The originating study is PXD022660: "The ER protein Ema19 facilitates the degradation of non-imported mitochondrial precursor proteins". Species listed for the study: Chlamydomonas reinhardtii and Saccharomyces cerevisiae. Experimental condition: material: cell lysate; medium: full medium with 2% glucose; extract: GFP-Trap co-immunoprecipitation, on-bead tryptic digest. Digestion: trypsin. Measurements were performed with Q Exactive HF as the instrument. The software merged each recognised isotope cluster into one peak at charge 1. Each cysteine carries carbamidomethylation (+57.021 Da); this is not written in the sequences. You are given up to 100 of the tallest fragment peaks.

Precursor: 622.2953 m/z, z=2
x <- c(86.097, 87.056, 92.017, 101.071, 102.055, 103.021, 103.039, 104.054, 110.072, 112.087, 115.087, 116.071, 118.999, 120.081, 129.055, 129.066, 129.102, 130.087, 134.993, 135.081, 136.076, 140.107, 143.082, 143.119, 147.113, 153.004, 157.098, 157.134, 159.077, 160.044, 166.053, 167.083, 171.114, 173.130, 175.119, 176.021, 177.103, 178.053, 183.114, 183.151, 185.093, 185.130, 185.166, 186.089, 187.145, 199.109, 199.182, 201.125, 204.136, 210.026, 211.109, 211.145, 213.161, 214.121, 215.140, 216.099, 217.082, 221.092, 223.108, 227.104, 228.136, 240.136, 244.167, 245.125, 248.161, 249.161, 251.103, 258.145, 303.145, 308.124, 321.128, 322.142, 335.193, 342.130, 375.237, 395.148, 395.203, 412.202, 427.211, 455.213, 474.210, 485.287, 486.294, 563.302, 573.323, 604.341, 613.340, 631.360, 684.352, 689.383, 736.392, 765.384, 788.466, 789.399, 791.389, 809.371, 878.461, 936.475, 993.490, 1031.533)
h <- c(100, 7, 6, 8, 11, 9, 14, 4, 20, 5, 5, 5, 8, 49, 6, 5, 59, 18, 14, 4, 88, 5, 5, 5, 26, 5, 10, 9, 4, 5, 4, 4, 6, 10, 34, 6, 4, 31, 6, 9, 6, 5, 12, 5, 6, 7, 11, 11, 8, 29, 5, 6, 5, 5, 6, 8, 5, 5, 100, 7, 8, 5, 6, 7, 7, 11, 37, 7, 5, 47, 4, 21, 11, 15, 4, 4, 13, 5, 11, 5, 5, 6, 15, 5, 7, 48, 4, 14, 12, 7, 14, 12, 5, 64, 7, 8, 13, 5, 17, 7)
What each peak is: {"86.097": "imm(L/I)", "102.055": "imm(E)", "120.081": "imm(F)", "129.102": "y1-H2O", "130.087": "y1-NH3", "136.076": "imm(Y)", "147.113": "y1", "173.130": "internal IS-CO", "183.114": "internal IS-H2O", "199.109": "internal PE-CO", "201.125": "internal IS", "221.092": "internal YG", "223.108": "a2", "227.104": "internal PE", "248.161": "y2", "251.103": "b2", "308.124": "b3", "335.193": "y3", "342.130": "internal PED", "395.203": "y7++", "455.213": "internal PEDI", "563.302": "y5", "789.399": "y7", "936.475": "y8", "993.490": "y9"}
Interpretation: SYGFPEDISTK
Confidence in the match: very strong, 99%
Mods: none; Calculated mass: 1242.5768 Da; Matched intensity: 52%; Bonds covered: 7 of 10; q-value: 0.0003; Organism: Saccharomyces cerevisiae; Order not fixed by the main ion series: S1-Y2, P5-E6, D7-I8